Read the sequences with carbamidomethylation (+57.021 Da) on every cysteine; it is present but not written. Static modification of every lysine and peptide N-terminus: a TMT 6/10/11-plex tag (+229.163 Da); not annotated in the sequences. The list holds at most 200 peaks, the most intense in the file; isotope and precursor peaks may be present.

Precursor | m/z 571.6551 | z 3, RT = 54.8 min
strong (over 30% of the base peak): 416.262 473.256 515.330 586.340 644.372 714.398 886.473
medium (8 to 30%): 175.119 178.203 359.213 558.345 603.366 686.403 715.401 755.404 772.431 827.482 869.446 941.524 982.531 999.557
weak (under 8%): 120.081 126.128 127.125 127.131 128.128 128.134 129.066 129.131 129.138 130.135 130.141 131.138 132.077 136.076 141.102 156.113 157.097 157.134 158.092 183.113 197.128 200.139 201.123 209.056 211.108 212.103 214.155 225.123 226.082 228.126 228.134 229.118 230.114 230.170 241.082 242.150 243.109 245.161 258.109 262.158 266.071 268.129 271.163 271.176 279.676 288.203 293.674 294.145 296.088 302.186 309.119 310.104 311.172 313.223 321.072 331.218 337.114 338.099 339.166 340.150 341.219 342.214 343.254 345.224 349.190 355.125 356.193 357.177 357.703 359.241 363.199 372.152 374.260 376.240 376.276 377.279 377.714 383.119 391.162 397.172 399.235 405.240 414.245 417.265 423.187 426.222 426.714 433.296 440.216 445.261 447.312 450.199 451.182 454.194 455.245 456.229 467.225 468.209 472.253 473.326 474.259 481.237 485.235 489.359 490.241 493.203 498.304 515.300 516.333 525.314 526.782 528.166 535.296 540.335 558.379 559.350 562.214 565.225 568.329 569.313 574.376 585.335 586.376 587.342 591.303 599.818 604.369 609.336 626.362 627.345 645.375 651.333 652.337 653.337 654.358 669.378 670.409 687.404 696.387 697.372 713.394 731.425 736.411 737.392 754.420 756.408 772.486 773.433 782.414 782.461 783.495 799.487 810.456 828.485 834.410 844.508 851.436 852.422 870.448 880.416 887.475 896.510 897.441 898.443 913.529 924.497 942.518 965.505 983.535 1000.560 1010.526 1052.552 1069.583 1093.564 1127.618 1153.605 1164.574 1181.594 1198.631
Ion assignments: 126.128 [reporter], 127.125 [reporter], 127.131 [reporter], 128.128 [reporter], 128.134 [reporter], 129.066 [int GA], 129.131 [reporter], 129.138 [reporter], 130.135 [reporter], 130.141 [reporter], 131.138 [reporter], 157.097 [int VG], 158.092 [y1-NH3], 175.119 [y1], 200.139 [int NL-CO], 201.123 [int EV-CO], 211.108 [int EV-H2O], 214.155 [int LQ-CO], 228.134 [int NL], 229.118 [int EV], 230.114 [int QE-CO], 230.170 [cleaved tag], 242.150 [int LQ], 243.109 [int NQ], 258.109 [int QE], 271.176 [y2-NH3], 288.203 [y2], 331.218 [a1], 339.166 [int QEV-H2O], 341.219 [int VGAI], 342.214 [y3-NH3], 356.193 [int NLQ], 357.177 [int QEV], 359.213 [b1], 359.241 [y3], 372.152 [int NQE], 377.714 [y7-H2O 2+], 399.235 [y4-NH3], 416.262 [y4], 417.265 [y4 13C], 445.261 [a2], 455.245 [b2-H2O], 456.229 [b2-NH3], 473.256 [b2], 474.259 [b2 13C], 485.235 [int LNQE], 498.304 [y5-NH3], 515.330 [y5], 516.333 [y5 13C], 558.345 [a3], 559.350 [a3 13C], 568.329 [b3-H2O], 569.313 [b3-NH3], 586.340 [b3], 587.342 [b3 13C], 626.362 [y6-H2O], 627.345 [y6-NH3], 644.372 [y6], 645.375 [y6 13C], 686.403 [a4], 687.404 [a4 13C], 696.387 [b4-H2O], 697.372 [b4-NH3], 714.398 [b4], 715.401 [b4 13C], 754.420 [y7-H2O], 755.404 [y7-NH3], 756.408 [y7-NH3 13C], 772.431 [y7], 773.433 [y7 13C], 799.487 [a5], 810.456 [b5-NH3], 827.482 [b5], 828.485 [b5 13C], 869.446 [y8-NH3], 870.448 [y8-NH3 13C], 886.473 [y8], 887.475 [y8 13C], 913.529 [a6], 924.497 [b6-NH3], 941.524 [b6], 982.531 [y9-NH3], 983.535 [y9-NH3 13C], 999.557 [y9], 1000.560 [y9 13C], 1052.552 [b7-NH3], 1069.583 [b7], 1127.618 [y10], 1181.594 [b8-NH3], 1198.631 [b8]
ID: ENLQLNQEVGAIR
Probability: 0.99
Modified residues: only the fixed ones
Molecular formula: C70[13C]4H126N21[15N]O24
Theoretical neutral mass: 1711.9420 Da
Precursor mass error: +0.9 ppm
Explained intensity: 78%
Backbone bonds with an ion: 12 of 12
Taxon: Mus musculus
Order not shown by the fragments: none

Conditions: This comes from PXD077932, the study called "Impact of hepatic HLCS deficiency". Derived from Mus musculus. Sample conditions: run type: fraction series; material: liver; genotype: Hlcs floxed; time: 24 h fasted; tmt mix: eGFP-injected control and iCre-injected Hlcs liver knockout; fraction: 18. Protease: trypsin. The mass spectrometer used was Orbitrap Fusion Lumos, with HCD as the fragmentation method.